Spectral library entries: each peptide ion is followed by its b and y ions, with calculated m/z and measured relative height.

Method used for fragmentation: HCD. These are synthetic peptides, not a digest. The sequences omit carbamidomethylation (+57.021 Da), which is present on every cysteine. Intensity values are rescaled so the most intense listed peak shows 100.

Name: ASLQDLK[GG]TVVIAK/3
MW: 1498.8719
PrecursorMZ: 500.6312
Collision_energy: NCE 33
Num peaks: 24
147.11 33 y1
159.08 34 b2
218.15 74 y2
272.16 3 b3
331.23 51 y3
400.22 7 b4
430.30 63 y4
436.78 21 y7²⁺
493.32 17 y8²⁺
515.25 14 b5
529.37 34 y5
550.84 5 y9²⁺
585.33 2 b10²⁺
614.87 14 y10²⁺
628.33 8 b6
630.42 100 y6
671.41 21 y11²⁺
714.92 9 y12²⁺
870.47 5 b7
872.56 25 y7
971.52 3 b8
985.64 8 y8
1100.67 25 y9
1228.73 3 y10

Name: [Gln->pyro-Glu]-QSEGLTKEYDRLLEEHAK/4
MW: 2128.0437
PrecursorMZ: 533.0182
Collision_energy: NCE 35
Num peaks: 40
147.11 31 y1
178.11 4 y3²⁺
199.07 47 b2
218.15 39 y2
242.63 4 y4²⁺
328.11 12 b3
332.53 2 y8³⁺
355.21 20 y3
364.18 1 b7²⁺
385.14 29 b4
425.22 4 y10³⁺
468.24 2 y11³⁺
484.25 12 y4
498.22 3 b5
498.29 16 y8²⁺
506.26 1 b13³⁺
510.94 19 y12³⁺
544.62 48 y13³⁺
555.80 16 y9²⁺
582.31 12 y14³⁺
599.27 6 b6
601.32 100 y15³⁺
613.29 11 y5
637.33 44 y10²⁺
644.33 19 y16³⁺
645.80 4 b11²⁺
661.65 3 b17³⁺
673.34 8 y17³⁺
701.85 79 y11²⁺
702.34 58 b12²⁺
726.38 5 y6
765.90 25 y12²⁺
816.42 28 y13²⁺
823.41 3 b14²⁺
839.46 3 y7
856.40 3 b8
872.97 1 y14²⁺
887.93 2 b15²⁺
901.48 3 y15²⁺
995.56 1 y8

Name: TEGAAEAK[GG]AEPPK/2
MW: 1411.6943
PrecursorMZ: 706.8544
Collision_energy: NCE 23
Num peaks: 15
231.10 25 b2
244.17 100 y2
288.12 16 b3
341.22 76 y3
359.16 26 b4
430.19 12 b5
559.24 18 b6
591.81 85 y11²⁺
783.44 19 y6
854.47 39 y7
872.41 13 b8
983.52 22 y8
1054.55 45 y9
1072.49 79 b10
1182.61 27 y11

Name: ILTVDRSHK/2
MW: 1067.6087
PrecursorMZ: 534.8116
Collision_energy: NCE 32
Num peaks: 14
147.11 27 y1
227.18 28 b2
328.22 4 b3
371.20 3 y3
393.23 6 b7²⁺
421.73 23 y7²⁺
461.76 3 b8²⁺
478.27 27 y8²⁺
527.30 11 y4
642.33 13 y5
741.40 24 y6
842.45 100 y7
922.51 11 b8
955.53 10 y8

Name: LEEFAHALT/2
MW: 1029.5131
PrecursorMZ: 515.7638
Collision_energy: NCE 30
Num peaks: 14
120.07 39 y1
233.15 16 y2
243.13 100 b2
364.17 17 b6²⁺
372.18 12 b3
399.69 22 b7²⁺
441.25 22 y4
512.28 16 y5
659.35 20 y6
727.34 7 b6
788.39 62 y7
798.38 35 b7
911.46 10 b8
917.44 36 y8

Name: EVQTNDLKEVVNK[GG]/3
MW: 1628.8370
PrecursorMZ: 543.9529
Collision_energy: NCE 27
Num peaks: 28
188.10 1 y2²⁺
229.12 22 b2
237.64 5 y3²⁺
261.16 91 y1
287.17 2 y4²⁺
357.18 10 b3
375.20 100 y2
415.74 3 y6²⁺
472.28 10 y7²⁺
474.27 42 y3
529.26 5 b9²⁺
529.80 17 y8²⁺
573.34 8 y4
578.80 3 b10²⁺
586.82 23 y9²⁺
628.33 10 b11²⁺
637.34 60 y10²⁺
685.35 5 b12²⁺
701.37 36 y11²⁺
702.38 15 y5
750.90 3 y12²⁺
830.47 15 y6
928.47 4 b8
943.56 7 y7
1057.52 5 b9
1058.58 8 y8
1156.58 3 b10
1172.63 5 y9

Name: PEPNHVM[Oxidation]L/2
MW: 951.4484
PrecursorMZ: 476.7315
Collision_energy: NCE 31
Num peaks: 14
132.10 13 y1
227.10 67 b2
279.14 17 y2
288.13 9 b5²⁺
337.67 7 b6²⁺
363.68 9 y6²⁺
378.21 4 y3
411.18 9 b7²⁺
515.26 25 y4
575.26 22 b5
629.31 7 y5
674.33 9 b6
726.36 100 y6
855.40 8 y7

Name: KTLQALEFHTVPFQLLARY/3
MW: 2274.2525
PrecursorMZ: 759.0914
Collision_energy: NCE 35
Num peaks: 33
182.08 10 y1
230.15 7 b2
338.18 5 y2
343.23 3 b3
409.22 6 y3
471.29 1 b4
504.29 12 y8²⁺
522.30 9 y4
534.80 29 b9²⁺
542.33 3 b5
553.82 3 y9²⁺
585.32 32 b10²⁺
634.85 4 b11²⁺
635.39 12 y5
655.41 3 b6
672.87 3 y11²⁺
746.41 3 y12²⁺
763.45 12 y6
784.46 8 b7
867.47 2 y14²⁺
902.99 4 y15²⁺
910.51 8 y7
931.52 15 b8
967.02 2 y16²⁺
1007.57 100 y8
1023.56 7 y17²⁺
1068.58 2 b9
1074.09 3 y18²⁺
1106.64 12 y9
1169.63 2 b10
1207.68 11 y10
1268.70 1 b11
1344.74 2 y11

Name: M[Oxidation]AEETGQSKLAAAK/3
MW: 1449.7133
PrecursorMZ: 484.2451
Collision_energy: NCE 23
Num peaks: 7
219.08 24 b2
348.12 12 b3
437.26 24 y9²⁺
487.79 29 y10²⁺
552.31 47 y11²⁺
616.83 100 y12²⁺
652.35 41 y13²⁺

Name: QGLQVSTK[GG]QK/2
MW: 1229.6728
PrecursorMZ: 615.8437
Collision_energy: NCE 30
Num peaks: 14
147.11 9 y1
186.09 17 b2
275.17 8 y2
299.17 42 b3
427.23 10 b4
517.31 15 y3
523.30 5 y8²⁺
551.81 5 y9²⁺
618.36 11 y4
705.39 100 y5
804.46 74 y6
932.52 36 y7
1045.60 9 y8
1102.62 8 y9